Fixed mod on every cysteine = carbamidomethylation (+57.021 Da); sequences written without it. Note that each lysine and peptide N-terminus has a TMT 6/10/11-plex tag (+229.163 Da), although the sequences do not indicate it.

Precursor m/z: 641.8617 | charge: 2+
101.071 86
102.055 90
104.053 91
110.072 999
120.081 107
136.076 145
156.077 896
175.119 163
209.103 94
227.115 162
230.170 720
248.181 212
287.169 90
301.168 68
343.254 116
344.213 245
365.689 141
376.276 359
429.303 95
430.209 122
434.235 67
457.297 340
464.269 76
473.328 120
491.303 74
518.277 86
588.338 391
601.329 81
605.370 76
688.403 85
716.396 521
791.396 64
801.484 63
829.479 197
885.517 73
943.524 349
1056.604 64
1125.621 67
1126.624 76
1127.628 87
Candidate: NLMQLNLAH (confident)
Mods: only the fixed ones
Species: Homo sapiens
Cleavage: one end was not made by the enzyme
Order not fixed by the main ion series: none
Fragment annotation:
| m/z | ion |
|---|---|
| 101.07 | Imm-Q |
| 104.05 | Imm-M |
| 110.07 | Imm-H |
| 156.08 | y1 |
| 209.10 | y2-H2O |
| 227.12 | y2 |
| 230.17 | whole tag |
| 344.21 | b1 |
| 429.30 | a2 |
| 457.30 | b2 |
| 588.34 | b3 |
| 688.40 | a4 |
| 716.40 | b4 |
| 801.48 | a5 |
| 829.48 | b5 |
| 943.52 | b6 |
| 1056.60 | b7 |

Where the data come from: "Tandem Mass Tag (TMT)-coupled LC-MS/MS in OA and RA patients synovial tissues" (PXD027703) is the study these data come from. Source organism: Homo sapiens. Experimental condition: run type: fraction series; material: synovial tissue; mixed groups: rheumatoid arthritis pools and osteoarthritis pools; extract: high pH reversed-phase peptide fraction. Enzyme: trypsin. Fragment spectra were generated by HCD and measured on Q Exactive.